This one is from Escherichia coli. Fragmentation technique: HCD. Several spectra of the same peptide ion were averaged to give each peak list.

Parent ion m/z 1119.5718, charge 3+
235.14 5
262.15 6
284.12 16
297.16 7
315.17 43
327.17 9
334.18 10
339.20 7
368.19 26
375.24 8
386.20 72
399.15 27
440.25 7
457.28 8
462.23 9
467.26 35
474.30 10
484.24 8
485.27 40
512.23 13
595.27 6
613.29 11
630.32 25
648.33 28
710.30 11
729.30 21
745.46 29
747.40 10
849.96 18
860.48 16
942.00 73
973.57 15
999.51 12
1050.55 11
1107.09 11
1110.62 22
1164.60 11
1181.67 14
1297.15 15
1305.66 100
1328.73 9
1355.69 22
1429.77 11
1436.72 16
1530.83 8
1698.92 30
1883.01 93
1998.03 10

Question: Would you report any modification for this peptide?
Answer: Modifications to report: none.

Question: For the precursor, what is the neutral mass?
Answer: 3355.694 Da, which is the difference m/z − 1.00728 multiplied by 3.

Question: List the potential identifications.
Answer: SVQAVYVPADDLTDPSPATTFAHLDATVVLSR (0.99)

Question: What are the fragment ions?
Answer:
m/z 262.15: y2
m/z 284.12: internal PAD
m/z 297.16: b3-H2O
m/z 315.17: b3
m/z 334.18: internal AVY
m/z 368.19: b4-H2O
m/z 375.24: y3
m/z 386.20: b4
m/z 399.15: internal PADD
m/z 457.28: y4-NH3
m/z 462.23: internal QAVY
m/z 467.26: b5-H2O
m/z 474.30: y4
m/z 485.27: b5
m/z 512.23: internal PADDL
m/z 613.29: internal PADDLT
m/z 630.32: b6-H2O
m/z 648.33: b6
m/z 745.46: y7
m/z 747.40: b7
m/z 849.96: y16^2+
m/z 860.48: y8
m/z 942.00: y18^2+
m/z 973.57: y9
m/z 999.51: y19^2+
m/z 1110.62: y10
m/z 1181.67: y11
m/z 1297.15: y25-NH3^2+
m/z 1305.66: y25^2+
m/z 1328.73: y12
m/z 1429.77: y13
m/z 1436.72: y27^2+
m/z 1530.83: y14
m/z 1698.92: y16
m/z 1883.01: y18
m/z 1998.03: y19